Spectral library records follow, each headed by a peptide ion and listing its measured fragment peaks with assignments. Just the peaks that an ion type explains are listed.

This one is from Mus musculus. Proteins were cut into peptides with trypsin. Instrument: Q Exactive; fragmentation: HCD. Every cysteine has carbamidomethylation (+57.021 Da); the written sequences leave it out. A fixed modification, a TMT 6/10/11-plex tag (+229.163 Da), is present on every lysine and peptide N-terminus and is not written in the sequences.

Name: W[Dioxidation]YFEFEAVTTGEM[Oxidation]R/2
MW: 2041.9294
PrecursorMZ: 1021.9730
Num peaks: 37
102.055 7 imm E
112.087 11 imm R-NH3
120.081 28 imm F
136.076 5 imm Y
158.093 22 y1-NH3
159.077 6 internal-TG
175.119 42 y1
187.072 5 internal-GE
230.170 66 intact tag
258.156 74 y2-CH4SO
277.119 18 internal-FE
322.155 10 y2
420.245 47 a1
444.221 8 y4-CH4SO
448.240 100 b1
545.268 9 y5-CH4SO
583.309 51 a2
611.304 43 b2
646.316 15 y6-CH4SO
730.377 21 a3
745.385 8 y7-CH4SO
758.372 29 b3
816.422 33 y8-CH4SO
859.420 13 a4
887.414 69 b4
945.464 11 y9-CH4SO
989.974 89 p-CH4SO^2
1006.488 9 a5
1034.484 23 b5
1092.534 20 y10-CH4SO
1135.531 5 a6
1163.527 31 b6
1221.575 13 y11-CH4SO
1234.564 30 b7
1333.629 13 b8
1368.646 13 y12-CH4SO
1531.708 10 y13-CH4SO
Posterior probability: 90%